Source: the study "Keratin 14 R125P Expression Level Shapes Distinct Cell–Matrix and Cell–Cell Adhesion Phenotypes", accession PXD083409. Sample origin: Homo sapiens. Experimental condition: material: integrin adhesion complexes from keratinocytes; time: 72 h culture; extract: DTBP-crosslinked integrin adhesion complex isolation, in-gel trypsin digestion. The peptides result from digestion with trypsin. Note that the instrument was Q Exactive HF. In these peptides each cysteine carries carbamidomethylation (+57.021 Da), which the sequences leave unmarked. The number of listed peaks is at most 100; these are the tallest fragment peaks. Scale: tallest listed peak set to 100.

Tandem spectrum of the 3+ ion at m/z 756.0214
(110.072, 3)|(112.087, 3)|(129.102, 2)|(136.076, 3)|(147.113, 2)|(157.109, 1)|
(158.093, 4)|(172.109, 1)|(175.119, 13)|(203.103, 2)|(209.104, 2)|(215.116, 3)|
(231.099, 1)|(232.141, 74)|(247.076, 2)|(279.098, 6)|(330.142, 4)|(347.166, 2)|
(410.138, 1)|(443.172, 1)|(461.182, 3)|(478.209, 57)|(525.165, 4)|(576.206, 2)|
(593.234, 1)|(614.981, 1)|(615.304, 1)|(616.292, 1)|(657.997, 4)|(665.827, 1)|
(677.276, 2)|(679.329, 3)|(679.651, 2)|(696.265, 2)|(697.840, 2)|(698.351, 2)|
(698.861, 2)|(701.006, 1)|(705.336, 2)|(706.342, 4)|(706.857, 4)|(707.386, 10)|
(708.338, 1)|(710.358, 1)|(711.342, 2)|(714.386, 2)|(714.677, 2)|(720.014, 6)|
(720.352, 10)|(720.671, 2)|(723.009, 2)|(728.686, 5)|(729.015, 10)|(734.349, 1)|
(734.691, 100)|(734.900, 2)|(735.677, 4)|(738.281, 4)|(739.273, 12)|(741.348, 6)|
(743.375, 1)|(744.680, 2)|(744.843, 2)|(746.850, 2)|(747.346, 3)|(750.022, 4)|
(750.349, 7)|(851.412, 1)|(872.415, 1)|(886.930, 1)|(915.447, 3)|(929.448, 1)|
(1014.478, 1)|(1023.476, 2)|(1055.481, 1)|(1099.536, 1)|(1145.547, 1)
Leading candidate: TEELNREVAGHTEQLQM(+15.99)SR + a sodium ion in place of a proton (+21.982 Da) (site open) (confidence 35%)
Explained peaks: 110.072 is imm H, 112.087 is imm R-NH3, 157.109 is y1-H2O, 158.093 is y1-NH3, 175.119 is y1, 203.103 is a2, 231.099 is b2, 665.827 is y12-CH4SO++, 679.329 is y17+++, 697.840 is y12++, 734.691 is parent-CH4SO+++, 743.375 is b6, 744.843 is b13++, 750.022 is parent-H2O+++, 750.349 is parent-NH3+++, 872.415 is b7, 929.448 is b16++, 1099.536 is b10